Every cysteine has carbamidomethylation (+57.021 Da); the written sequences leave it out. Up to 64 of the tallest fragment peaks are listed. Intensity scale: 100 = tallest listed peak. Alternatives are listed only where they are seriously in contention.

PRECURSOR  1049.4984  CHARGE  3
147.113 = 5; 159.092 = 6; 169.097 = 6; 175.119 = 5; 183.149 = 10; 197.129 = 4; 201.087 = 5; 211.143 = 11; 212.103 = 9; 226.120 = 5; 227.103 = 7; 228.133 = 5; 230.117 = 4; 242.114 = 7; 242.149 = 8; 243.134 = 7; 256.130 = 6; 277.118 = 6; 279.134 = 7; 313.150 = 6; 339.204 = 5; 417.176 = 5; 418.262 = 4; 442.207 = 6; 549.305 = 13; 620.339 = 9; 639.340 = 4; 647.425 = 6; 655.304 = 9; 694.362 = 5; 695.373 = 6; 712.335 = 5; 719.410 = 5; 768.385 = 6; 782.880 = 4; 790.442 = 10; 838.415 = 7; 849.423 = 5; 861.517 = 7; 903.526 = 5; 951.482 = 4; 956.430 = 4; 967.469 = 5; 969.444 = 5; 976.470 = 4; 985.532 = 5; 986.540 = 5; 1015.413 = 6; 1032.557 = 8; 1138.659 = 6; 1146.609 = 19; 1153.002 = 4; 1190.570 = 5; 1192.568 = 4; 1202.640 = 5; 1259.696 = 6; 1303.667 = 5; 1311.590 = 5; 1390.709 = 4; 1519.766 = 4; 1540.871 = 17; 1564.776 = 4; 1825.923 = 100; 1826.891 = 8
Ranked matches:
* GQDM[Oxidation]ETEAHQNKLEEMINELAVAMTAVK, probability 65%
* GQDMETEAHQNKLEEM[Oxidation]INELAVAMTAVK, probability 20%
Localization is not certain.
Precursor neutral mass: 3145.473 Da
Ions assigned, assuming the first:
147.113	y1+
418.262	y4+
549.305	y5+
620.339	y6+
719.410	y7+
790.442	y8+
903.526	y9+
1032.557	y10+
1146.609	y11+
1259.696	y12+
1519.766	y14+

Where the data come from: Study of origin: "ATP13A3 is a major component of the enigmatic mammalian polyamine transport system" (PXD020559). Organism: Cricetulus griseus. Experimental condition: strain: CHO cells; material: cells; extract: membrane fraction. Cleaved with trypsin. Acquisition was done on Q Exactive HF. Fragment m/z values are singly charged equivalents where a charge could be assigned, and as recorded otherwise.